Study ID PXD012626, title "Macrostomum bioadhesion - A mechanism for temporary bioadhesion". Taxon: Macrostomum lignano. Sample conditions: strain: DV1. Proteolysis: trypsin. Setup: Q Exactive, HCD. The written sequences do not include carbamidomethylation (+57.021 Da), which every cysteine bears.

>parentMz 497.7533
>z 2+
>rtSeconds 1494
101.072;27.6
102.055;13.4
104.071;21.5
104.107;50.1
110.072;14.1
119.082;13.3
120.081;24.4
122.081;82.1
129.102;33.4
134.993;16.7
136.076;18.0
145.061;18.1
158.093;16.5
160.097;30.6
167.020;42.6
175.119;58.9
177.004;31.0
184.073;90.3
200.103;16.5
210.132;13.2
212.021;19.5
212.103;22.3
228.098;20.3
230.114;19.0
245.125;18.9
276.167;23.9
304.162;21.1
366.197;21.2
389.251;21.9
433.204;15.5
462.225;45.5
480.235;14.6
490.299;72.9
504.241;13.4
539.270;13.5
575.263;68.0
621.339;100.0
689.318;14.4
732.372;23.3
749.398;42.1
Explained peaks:
  621.339 y5
  490.299 y4
  175.119 y1
  749.398 y6
  101.072 Imm-Q
  276.167 y2
  732.372 y6-NH3
  389.251 y3
  366.197 y6-H2O²⁺
  228.098 b3-H2O
  145.061 b2
  158.093 y1-NH3
Possible identities:
  SGTQMTLTR [very high, 99%]
Monoisotopic mass: 993.4913 Da
Precursor mass error: +0.7 ppm
Share of listed intensity explained: 36%
Bonds covered: 7 of 8
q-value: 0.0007
Precursor neutral mass: 993.492 Da